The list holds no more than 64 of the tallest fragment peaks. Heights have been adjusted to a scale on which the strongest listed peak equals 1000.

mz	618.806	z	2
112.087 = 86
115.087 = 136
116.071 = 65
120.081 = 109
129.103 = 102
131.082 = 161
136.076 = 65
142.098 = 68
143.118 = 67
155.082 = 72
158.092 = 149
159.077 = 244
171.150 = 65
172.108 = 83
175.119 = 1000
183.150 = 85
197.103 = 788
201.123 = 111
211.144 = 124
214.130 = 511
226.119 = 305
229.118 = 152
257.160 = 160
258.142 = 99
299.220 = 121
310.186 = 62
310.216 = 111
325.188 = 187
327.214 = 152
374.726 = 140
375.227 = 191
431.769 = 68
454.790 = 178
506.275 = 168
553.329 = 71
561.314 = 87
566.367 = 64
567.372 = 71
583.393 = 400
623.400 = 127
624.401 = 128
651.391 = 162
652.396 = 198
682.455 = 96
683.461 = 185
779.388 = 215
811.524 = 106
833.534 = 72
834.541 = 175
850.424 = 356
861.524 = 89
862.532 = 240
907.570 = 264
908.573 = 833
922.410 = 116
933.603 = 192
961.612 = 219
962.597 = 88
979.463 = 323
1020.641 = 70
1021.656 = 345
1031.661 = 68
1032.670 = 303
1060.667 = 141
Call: SAVEAC[Carbamidomethyl]ISIMR
Chance of being right: 99%
Lower-ranked matches: nothing close
Modifications: carbamidomethylation on C6 | Monoisotopic mass: 1235.6002 Da | Bonds covered: 7 of 10 | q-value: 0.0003 | Measured neutral mass: 1235.597 Da | Residues whose order the peaks leave open: S1-A2, S8-M10
Annotated peaks:
175.119,y1
850.424,y7
979.463,y8
159.077,b2
779.388,y6
506.275,y4
131.082,a2
158.092,y1-NH3
258.142,b3
112.087,imm R-NH3
310.186,y5^2

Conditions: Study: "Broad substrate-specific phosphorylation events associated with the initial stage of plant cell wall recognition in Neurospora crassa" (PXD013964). The sample analysed here came from Neurospora crassa. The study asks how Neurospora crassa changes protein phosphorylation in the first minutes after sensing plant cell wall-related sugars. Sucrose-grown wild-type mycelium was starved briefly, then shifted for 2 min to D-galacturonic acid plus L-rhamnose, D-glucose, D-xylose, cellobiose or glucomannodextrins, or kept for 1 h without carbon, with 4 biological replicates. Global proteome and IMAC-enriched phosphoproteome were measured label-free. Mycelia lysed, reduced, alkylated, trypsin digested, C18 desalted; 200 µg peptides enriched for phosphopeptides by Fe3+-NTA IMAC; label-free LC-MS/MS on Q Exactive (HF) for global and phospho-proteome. Sample details: strain: FGSC 2489; genotype: wild type; medium: Vogel's salts, pre-grown on 2% sucrose; treatment: glucomannodextrins; dose: 2 mM; time: 2 minute. Protease: trypsin.